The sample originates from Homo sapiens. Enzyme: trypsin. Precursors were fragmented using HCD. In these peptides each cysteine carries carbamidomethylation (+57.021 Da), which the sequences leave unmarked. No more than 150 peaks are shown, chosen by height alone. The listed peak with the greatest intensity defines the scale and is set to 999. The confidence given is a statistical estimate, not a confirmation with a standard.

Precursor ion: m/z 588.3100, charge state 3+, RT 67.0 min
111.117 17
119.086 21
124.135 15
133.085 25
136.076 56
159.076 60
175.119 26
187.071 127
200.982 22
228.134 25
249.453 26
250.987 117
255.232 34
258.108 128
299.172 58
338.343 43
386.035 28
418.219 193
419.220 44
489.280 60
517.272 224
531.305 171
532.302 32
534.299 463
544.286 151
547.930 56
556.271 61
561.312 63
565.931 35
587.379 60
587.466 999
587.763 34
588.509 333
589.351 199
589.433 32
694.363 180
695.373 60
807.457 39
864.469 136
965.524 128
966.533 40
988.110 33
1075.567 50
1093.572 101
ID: DAALN[+0.9840]AIQTGLYIGWR [0.45] / DAALNAIQTGLYIGWR with an M+1 precursor [0.40] / DAALNAIQ[+0.9840]TGLYIGWR [0.15]
Organism: Homo sapiens
Peak labels under the best match: 418.219 is y(3) | 694.363 is y(5) | 531.305 is y(4) | 864.469 is y(7) | 965.524 is y(8) | 258.108 is b(3) | 187.071 is b(2) | 1093.572 is y(9) | 159.076 is a(2) | 136.076 is Imm-Y | 1075.567 is y(9)-H2O | 419.220 is y(3) isotope | 966.533 is y(8) isotope | 807.457 is y(6) | 175.119 is y(1)